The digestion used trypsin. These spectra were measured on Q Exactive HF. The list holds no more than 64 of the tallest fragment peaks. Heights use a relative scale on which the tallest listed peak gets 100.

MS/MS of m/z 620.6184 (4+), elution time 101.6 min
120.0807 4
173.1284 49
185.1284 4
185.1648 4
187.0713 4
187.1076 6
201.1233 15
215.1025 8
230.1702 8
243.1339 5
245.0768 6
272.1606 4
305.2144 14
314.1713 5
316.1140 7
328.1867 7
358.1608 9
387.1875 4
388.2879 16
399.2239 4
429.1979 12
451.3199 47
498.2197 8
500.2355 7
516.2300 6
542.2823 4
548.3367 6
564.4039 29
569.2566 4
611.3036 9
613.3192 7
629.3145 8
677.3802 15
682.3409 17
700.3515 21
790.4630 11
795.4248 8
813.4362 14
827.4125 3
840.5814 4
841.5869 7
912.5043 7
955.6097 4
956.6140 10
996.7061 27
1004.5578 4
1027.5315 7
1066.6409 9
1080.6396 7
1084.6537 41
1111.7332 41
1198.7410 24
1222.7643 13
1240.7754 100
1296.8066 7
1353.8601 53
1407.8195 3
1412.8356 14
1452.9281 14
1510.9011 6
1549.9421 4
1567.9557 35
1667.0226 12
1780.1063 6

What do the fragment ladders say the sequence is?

Since the precursor at m/z 620.6184 has charge 4+, its neutral mass is 2478.444 Da.

y ions: C-terminus first, starting mass water plus a proton (19.018):
y1 451.3199: +432.3021 = K(+304.21)
y2 564.4039: +113.0840 = L/I
y3 996.7061: +432.3022 = K(+304.21)
y4 1111.7332: +115.0271 = D
y5 1240.7754: +129.0422 = E
y6 1353.8601: +113.0847 = L/I
y7 1452.9281: +99.0680 = V
y8 1567.9557: +115.0276 = D
y9 1667.0226: +99.0669 = V
y10 1780.1063: +113.0837 = L/I
The last y ion falls 699.35 short of MH+, which corresponds to an unassigned stretch

b ladder, starting at 1.007 for a proton, read from the N-terminus:
b2 201.1233: +200.1160 = possibly L/I + S, or T + V
b3 272.1606: +71.0373 = A
b4 387.1875: +115.0269 = D
b5 516.2300: +129.0425 = E
b6 629.3145: +113.0845 = L/I
b7 700.3515: +71.0370 = A
b8 813.4362: +113.0847 = L/I
b9 912.5043: +99.0681 = V
b10 1027.5315: +115.0272 = D

These steps get as far as <gap 200.1160>ADELALVDVLEDK[TMTpro]LK[TMTpro], leaving the gaps open. Leu and Ile weigh the same, so both are written L.

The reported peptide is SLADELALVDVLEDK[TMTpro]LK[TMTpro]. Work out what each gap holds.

The gap of 200.1160 is SL, calculated 200.116.
Total: 2478.444 Da calculated, 2478.444 Da from the precursor.

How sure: 99%
Peak assignments:
451.3199	y1
564.4039	y2
996.7061	y3
1111.7332	y4
1240.7754	y5
1353.8601	y6
1452.9281	y7
1567.9557	y8
1667.0226	y9
1780.1063	y10
201.1233	b2
272.1606	b3
387.1875	b4
516.2300	b5
629.3145	b6
700.3515	b7
813.4362	b8
912.5043	b9
1027.5315	b10
1222.7643	y5-H2O
1549.9421	y8-H2O
498.2197	b5-H2O
611.3036	b6-H2O
682.3409	b7-H2O
795.4248	b8-H2O
173.1284	a2
185.1284	internal LA
187.0713	internal AD
187.1076	internal VD-CO
215.1025	internal VD
243.1339	internal EL
245.0768	internal DE
314.1713	internal ELA
316.1140	internal ADE
328.1867	internal LVD
358.1608	internal DEL
399.2239	internal ALVD
429.1979	internal LADE
548.3367	internal DK[TMTpro]
677.3802	internal EDK[TMTpro]
790.4630	internal LEDK[TMTpro]
305.2144	cleaved tag